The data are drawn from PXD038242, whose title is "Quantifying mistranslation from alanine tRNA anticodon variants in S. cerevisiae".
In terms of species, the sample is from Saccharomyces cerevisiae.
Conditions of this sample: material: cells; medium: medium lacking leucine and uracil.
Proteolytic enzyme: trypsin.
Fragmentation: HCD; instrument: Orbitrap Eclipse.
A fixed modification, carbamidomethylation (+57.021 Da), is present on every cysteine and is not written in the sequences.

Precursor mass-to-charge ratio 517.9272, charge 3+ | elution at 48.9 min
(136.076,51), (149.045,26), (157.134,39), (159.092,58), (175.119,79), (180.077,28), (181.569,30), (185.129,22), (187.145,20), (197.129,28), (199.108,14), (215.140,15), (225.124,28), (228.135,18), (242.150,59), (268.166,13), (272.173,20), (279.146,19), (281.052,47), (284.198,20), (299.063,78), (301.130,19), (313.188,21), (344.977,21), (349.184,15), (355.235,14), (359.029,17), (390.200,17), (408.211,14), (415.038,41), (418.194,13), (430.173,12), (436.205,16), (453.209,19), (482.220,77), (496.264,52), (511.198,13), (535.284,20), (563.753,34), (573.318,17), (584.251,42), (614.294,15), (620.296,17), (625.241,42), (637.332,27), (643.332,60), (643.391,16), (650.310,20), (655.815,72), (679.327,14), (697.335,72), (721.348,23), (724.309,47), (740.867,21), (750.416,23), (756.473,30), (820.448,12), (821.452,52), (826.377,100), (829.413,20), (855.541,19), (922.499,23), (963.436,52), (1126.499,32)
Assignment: AK(+42.01)ALYHELMYDR
P(correct): 0.99
Next best: none
Elemental formula: C70H106N18O20S; Mass error: +3.0 ppm; Share of listed intensity explained: 40%; Protein match: ATP-dependent RNA helicase ROK1 (ROK1, P45818); Residues: 385-396; Protein's organism: Saccharomyces cerevisiae; Observed mass: 1550.760 Da; Residues whose order the peaks leave open: Y10-D11
What each peak is: 136.076 imm(Y), 175.119 y(1), 225.124 b(2)-NH3, 242.150 b(2), 313.188 b(3), 355.235 int K(+42.01)AL, 430.173 int YHE, 453.209 y(3), 482.220 y(7)^2, 563.753 y(8)^2, 584.251 y(4), 620.296 y(9)^2, 655.815 y(10)^2, 679.327 y(5)-H2O, 697.335 y(5), 740.867 y(11)^2, 826.377 y(6), 963.436 y(7), 1126.499 y(8)